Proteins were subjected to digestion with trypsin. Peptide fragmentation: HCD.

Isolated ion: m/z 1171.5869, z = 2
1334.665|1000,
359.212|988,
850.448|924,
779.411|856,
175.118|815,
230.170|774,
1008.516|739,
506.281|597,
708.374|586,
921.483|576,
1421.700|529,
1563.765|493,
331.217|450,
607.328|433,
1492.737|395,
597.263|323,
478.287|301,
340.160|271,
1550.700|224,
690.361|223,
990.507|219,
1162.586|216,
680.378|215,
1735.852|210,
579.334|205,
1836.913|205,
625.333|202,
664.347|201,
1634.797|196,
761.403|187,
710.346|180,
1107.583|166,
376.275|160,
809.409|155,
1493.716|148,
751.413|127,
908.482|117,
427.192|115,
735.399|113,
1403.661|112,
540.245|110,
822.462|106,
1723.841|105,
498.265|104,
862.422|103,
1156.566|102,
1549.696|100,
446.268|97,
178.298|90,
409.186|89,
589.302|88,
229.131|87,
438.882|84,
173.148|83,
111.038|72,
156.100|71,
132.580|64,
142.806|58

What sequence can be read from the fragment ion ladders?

Precursor m/z 1171.5869, charge 2+, neutral mass 2341.159 Da.

Series: y; read from: C-terminus; start: water plus a proton (19.018):
y1 175.118: +156.100 = R
y ion 540.245: +365.127 = an unassigned stretch
y ion 597.263: +57.018 = G
y ion 710.346: +113.083 = L/I
y ion 809.409: +99.063 = V
y ion 908.482: +99.073 = V
y ion 1334.665: +426.183 = an unassigned stretch
y ion 1421.700: +87.035 = S
y ion 1492.737: +71.037 = A
y ion 1563.765: +71.028 = A
y ion 1634.797: +71.032 = A
y ion 1735.852: +101.055 = T
y ion 1836.913: +101.061 = T
From the final y ion to the full peptide (MH+): 505.25 = a gap (could be E + M(+15.99), after taking off the terminal +229.16, in either order)

Beginning at a proton (1.007), read the b ions from the N-terminus:
b1 359.212: +358.205 = E with the terminal +229.16
b2 506.281: +147.069 = F
b3 607.328: +101.047 = T
b4 708.374: +101.046 = T
b5 779.411: +71.037 = A
b6 850.448: +71.037 = A
b7 921.483: +71.035 = A
b8 1008.516: +87.033 = S
b10 1162.586: +154.070 = a gap (could be G + P, in either order)

Given the precursor mass, the b ion at 1162.586 and the y ion at 908.482 break bonds that are 272.11 apart: an unassigned stretch

Together the steps give [TMT6plex]-EFTTAAAS[154.070][272.11]VVLG[365.127]R, with each open stretch written as its mass. L is written for L/I.

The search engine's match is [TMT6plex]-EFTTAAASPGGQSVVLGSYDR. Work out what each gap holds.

154.070 Da is PG, whose residues add up to 154.074.
272.11 Da is GQS, whose residues add up to 272.112.
365.127 Da is SYD, whose residues add up to 365.122.
The whole peptide comes to 2341.175 Da, against 2341.159 measured.

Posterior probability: 90%
Marked peaks: y1 (175.118), cleaved tag (230.170), a1 (331.217), internal PGGQ (340.160), b1 (359.212), internal PGGQS (427.192), a2 (478.287), b2 (506.281), y4 (540.245), a3 (579.334), y5 (597.263), b3 (607.328), a4 (680.378), b4-18 (690.361), b4 (708.374), y6 (710.346), a5 (751.413), b5-18 (761.403), b5 (779.411), y7 (809.409), b6 (850.448), y8 (908.482), b7 (921.483), b8-18 (990.507), b8 (1008.516), b10 (1162.586), y13 (1334.665), y14 (1421.700), y15 (1492.737), y16 (1563.765), y17 (1634.797), y18 (1735.852), y19 (1836.913)